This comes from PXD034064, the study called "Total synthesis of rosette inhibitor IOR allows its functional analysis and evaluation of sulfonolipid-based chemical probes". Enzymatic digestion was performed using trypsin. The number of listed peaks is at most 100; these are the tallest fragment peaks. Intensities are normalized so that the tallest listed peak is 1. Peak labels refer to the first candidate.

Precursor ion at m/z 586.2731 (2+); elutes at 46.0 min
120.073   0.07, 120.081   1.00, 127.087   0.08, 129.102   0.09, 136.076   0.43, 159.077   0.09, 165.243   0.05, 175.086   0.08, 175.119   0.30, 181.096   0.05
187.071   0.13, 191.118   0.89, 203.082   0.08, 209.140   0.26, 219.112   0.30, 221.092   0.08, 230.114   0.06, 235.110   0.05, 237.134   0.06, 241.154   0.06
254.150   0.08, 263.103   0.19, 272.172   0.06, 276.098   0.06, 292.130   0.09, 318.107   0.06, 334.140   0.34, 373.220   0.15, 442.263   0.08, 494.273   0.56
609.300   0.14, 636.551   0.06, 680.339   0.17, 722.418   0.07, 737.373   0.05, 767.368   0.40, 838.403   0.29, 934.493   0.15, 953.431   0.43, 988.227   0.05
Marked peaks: 120.081 immonium F; 191.118 a2; 494.273 y4; 953.431 y9; 136.076 immonium Y; 767.368 y7; 334.140 b3; 219.112 b2; 175.119 y1; 838.403 y8; 263.103 internal-FD; 680.339 y6; 609.300 y5; 187.071 internal-DA; 159.077 internal-AS; 221.092 internal-GY; 230.114 internal-ASA
Ranking: {"AFDASADGYVR": "almost certain"}
Modifications: none | Molecular formula: C51H74N14O18 | Theoretical neutral mass: 1170.5306 Da | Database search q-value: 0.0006 | Neutral mass: 1170.532 Da